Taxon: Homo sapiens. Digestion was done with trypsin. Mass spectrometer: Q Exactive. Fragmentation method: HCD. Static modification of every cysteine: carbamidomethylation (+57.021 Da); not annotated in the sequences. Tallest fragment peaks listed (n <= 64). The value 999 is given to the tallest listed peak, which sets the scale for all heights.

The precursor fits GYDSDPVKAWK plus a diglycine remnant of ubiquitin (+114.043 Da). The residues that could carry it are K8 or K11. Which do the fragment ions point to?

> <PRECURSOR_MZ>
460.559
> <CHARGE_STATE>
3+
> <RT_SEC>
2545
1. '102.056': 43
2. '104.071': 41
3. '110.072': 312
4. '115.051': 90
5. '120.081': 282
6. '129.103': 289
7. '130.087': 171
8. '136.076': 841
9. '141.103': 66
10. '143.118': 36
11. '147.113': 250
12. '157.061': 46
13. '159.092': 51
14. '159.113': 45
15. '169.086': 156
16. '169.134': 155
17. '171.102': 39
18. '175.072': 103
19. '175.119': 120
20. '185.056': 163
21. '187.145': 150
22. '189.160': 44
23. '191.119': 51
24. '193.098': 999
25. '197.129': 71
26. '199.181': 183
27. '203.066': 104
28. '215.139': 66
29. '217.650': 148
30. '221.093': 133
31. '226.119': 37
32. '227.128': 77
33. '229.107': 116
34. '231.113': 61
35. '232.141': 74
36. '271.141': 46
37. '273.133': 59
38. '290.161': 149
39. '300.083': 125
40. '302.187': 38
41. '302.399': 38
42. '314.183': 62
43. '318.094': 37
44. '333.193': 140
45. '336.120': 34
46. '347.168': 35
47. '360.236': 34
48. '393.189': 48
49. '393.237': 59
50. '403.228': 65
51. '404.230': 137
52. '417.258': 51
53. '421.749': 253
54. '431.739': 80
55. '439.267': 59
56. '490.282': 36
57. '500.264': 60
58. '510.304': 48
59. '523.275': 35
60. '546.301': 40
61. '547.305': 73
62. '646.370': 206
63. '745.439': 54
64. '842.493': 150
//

Modified at K8: GYDSDPVK(+114.04)AWK. y1 at 147.113, y2 at 333.193 and y3 at 404.230 can be matched with the modification on K8, but not with it on K11.

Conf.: confident
Interpreted peaks: 147.113 is y1, 333.193 is y2, 404.230 is y3, 646.370 is y4, 745.439 is y5, 842.493 is y6, 421.749 is y6++, 221.093 is b2, 336.120 is b3, 129.103 is y1-H2O, 130.087 is y1-NH3, 193.098 is a2, 169.134 is internal-PV-CO, 175.072 is internal-DS-CO, 185.056 is internal-DS-H2O, 197.129 is internal-PV, 203.066 is internal-DS, 300.083 is internal-DSD-H2O, 314.183 is internal-K(+114.04)A, 318.094 is internal-DSD, 439.267 is internal-PVK(+114.04), 500.264 is internal-K(+114.04)AW, 510.304 is internal-PVK(+114.04)A, 136.076 is Y immonium, 159.092 is W immonium